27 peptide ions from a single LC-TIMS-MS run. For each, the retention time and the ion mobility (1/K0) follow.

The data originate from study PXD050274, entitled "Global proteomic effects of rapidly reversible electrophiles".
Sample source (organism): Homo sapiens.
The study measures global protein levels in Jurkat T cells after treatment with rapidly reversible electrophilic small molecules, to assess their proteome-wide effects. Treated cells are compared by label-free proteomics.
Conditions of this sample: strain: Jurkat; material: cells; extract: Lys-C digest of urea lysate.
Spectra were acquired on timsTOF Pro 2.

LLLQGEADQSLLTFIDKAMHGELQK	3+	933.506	51.9	1.115
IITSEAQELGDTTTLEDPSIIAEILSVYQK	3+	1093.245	55.4	1.220
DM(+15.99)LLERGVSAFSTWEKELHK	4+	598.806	41.0	0.842
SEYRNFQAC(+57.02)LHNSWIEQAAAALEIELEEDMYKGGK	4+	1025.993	51.3	1.140
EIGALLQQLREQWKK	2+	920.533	39.0	1.195
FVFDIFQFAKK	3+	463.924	45.4	0.775
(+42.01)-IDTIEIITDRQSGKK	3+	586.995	36.0	0.814
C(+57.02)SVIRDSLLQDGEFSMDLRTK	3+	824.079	36.1	1.039
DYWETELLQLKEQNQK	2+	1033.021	38.4	1.258
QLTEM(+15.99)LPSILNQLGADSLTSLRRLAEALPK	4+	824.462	56.6	1.021
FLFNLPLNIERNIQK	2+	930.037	44.4	1.205
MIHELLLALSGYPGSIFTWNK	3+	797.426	52.2	0.961
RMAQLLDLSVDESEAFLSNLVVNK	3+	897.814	53.6	1.112
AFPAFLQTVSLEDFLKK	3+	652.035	49.2	0.918
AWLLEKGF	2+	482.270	39.4	0.814
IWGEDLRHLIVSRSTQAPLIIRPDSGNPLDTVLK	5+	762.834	43.1	1.062
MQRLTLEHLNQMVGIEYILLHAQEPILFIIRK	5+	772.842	52.4	0.999
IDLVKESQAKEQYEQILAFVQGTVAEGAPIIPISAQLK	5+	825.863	53.7	1.048
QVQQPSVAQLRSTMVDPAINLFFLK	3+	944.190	48.8	1.031
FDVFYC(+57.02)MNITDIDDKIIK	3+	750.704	45.2	0.961
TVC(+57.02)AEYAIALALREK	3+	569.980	38.1	0.871
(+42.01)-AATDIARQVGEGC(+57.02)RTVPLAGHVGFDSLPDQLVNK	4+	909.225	39.9	0.978
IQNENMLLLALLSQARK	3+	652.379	45.4	0.945
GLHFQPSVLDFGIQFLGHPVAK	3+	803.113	46.2	1.093
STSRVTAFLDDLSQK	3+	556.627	35.3	0.768
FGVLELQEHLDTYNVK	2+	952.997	37.7	1.188
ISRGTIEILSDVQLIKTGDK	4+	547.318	36.7	0.858